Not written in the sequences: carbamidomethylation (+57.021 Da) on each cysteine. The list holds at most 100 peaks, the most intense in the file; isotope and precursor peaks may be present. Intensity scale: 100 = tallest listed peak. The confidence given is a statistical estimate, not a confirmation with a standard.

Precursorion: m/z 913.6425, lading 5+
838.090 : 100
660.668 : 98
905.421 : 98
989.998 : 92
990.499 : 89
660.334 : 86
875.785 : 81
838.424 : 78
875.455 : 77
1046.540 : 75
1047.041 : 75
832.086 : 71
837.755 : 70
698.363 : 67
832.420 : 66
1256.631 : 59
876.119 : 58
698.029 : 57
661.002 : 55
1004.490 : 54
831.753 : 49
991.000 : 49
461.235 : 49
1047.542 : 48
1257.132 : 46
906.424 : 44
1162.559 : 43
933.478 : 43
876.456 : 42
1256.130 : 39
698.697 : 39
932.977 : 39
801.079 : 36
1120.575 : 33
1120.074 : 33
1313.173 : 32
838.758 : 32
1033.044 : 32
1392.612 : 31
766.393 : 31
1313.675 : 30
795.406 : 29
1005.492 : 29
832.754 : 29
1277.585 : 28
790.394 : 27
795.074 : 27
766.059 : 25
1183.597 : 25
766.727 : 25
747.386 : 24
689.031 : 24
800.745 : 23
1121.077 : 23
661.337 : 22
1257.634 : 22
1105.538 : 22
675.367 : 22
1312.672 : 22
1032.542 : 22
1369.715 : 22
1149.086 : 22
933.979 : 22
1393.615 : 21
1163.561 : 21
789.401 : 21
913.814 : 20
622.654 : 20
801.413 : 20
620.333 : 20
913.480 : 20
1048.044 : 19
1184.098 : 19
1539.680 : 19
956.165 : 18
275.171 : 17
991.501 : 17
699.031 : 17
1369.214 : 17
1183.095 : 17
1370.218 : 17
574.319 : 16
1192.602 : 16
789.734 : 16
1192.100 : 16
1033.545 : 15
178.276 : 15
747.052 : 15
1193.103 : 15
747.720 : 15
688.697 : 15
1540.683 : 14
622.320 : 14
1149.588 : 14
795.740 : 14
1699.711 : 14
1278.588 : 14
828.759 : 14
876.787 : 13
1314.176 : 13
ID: RDIYVLDAHRPWNLDNIFGSQIIQCFDDGTVDDTLGEQK (prob. 0.99)
Theoretical neutral mass: 4563.1765 Da
Mass error: -0.1 ppm
Explained intensity: 80%
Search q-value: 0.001
Species: Saccharomyces cerevisiae
Observed mass: 4563.176 Da
Order not fixed by the main ion series: R1-D7, A8-R10, P11-D15, G36-E37, Q38-K39
Identified fragments:
275.171	y2
461.235	y4
574.319	y5
620.333	b10^2+
622.320	b15^3+
622.654	b15^3+ isotope
660.334	b16^3+
660.668	b16^3+ isotope
661.002	b16^3+ 2nd isotope
661.337	b16^3+ 3rd isotope
675.367	y6
698.029	b17^3+
698.363	b17^3+ isotope
698.697	b17^3+ 2nd isotope
699.031	b17^3+ 3rd isotope
747.052	b18^3+
747.386	b18^3+ isotope
747.720	b18^3+ 2nd isotope
766.059	b19^3+
766.393	b19^3+ isotope
766.727	b19^3+ 2nd isotope
790.394	y7
795.074	b20^3+
795.406	b20^3+ isotope
795.740	b20^3+ 2nd isotope
837.755	b21^3+
838.090	b21^3+ isotope
838.424	b21^3+ 2nd isotope
838.758	b21^3+ 3rd isotope
875.455	b7
876.456	b7 isotope
905.421	y8
906.424	y8 isotope
932.977	b15^2+
933.478	b15^2+ isotope
933.979	b15^2+ 2nd isotope
989.998	b16^2+
990.499	b16^2+ isotope
991.000	b16^2+ 2nd isotope
991.501	b16^2+ 3rd isotope
1004.490	y9
1005.492	y9 isotope
1046.540	b17^2+
1047.041	b17^2+ isotope
1047.542	b17^2+ 2nd isotope
1048.044	b17^2+ 3rd isotope
1105.538	y10
1120.074	b18^2+
1120.575	b18^2+ isotope
1121.077	b18^2+ 2nd isotope
1162.559	y11
1163.561	y11 isotope
1183.095	b20-H2O^2+
1183.597	b20-H2O^2+ isotope
1184.098	b20-H2O^2+ 2nd isotope
1192.100	b20^2+
1192.602	b20^2+ isotope
1193.103	b20^2+ 2nd isotope
1256.130	b21^2+
1256.631	b21^2+ isotope
1257.132	b21^2+ 2nd isotope
1257.634	b21^2+ 3rd isotope
1277.585	y12
1278.588	y12 isotope
1312.672	b22^2+
1313.173	b22^2+ isotope
1313.675	b22^2+ 2nd isotope
1314.176	b22^2+ 3rd isotope
1369.214	b23^2+
1369.715	b23^2+ isotope
1370.218	b23^2+ 2nd isotope
1392.612	y13
1393.615	y13 isotope
1539.680	y14
1540.683	y14 isotope
1699.711	y15

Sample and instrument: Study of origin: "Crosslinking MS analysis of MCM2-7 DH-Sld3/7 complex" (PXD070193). In terms of species, the sample is from Saccharomyces cerevisiae. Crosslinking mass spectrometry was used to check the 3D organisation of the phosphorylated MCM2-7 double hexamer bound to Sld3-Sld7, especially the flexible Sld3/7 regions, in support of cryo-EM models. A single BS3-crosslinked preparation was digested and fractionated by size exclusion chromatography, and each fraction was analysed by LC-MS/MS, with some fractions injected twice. Sample details: run type: fraction series; material: purified MCM2-7 double hexamer-Sld3/Sld7 protein complex; treatment: BS3 crosslinking; dose: 5 mM BS3; extract: tryptic peptides, size exclusion enriched crosslinked peptides; fraction: SEC fraction 6. Enzymatic digestion was performed using trypsin. The mass spectrometer used for acquisition was Orbitrap Fusion Lumos.